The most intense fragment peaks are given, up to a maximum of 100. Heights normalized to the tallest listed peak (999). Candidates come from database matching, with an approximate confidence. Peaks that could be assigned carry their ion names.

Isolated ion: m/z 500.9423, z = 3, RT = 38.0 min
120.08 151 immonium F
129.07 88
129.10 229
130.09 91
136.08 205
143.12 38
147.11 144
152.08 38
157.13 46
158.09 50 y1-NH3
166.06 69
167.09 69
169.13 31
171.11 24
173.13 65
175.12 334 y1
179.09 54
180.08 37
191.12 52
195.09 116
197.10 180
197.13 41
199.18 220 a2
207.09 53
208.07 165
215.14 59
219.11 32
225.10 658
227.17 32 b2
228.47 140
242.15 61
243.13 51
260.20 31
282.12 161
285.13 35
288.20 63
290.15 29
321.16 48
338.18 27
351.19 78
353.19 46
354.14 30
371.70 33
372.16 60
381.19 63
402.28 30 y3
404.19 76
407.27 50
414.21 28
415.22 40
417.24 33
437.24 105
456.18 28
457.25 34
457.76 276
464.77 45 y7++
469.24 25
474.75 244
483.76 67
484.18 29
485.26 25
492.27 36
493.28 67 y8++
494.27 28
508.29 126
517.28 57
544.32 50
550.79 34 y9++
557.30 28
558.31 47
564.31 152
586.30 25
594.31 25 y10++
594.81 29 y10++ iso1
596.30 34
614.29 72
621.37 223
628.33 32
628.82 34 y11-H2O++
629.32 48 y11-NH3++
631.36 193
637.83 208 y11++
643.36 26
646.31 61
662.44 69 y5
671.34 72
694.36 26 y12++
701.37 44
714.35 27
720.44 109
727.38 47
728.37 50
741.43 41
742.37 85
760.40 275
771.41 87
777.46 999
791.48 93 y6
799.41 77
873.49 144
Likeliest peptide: LISSDGHEFIVKR
Reliability: 99%
PTMs: none; Molecular formula: C67H109N19O20; Mass error: -3.0 ppm; Share of listed intensity explained: 16%; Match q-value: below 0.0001; From protein: Elongin-C (ELOC, Q15369); Position in protein: 21-33; Measured neutral mass: 1499.805 Da

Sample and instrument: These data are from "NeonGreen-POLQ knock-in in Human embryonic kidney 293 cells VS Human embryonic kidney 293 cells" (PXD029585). Sample origin: Homo sapiens. Sample conditions: strain: HEK-293T; material: nuclear extract; extract: mNeonGreen-Trap immunoprecipitation. The proteins underwent trypsin digestion. The instrument in this experiment was Orbitrap Exploris 480; ions were fragmented by HCD.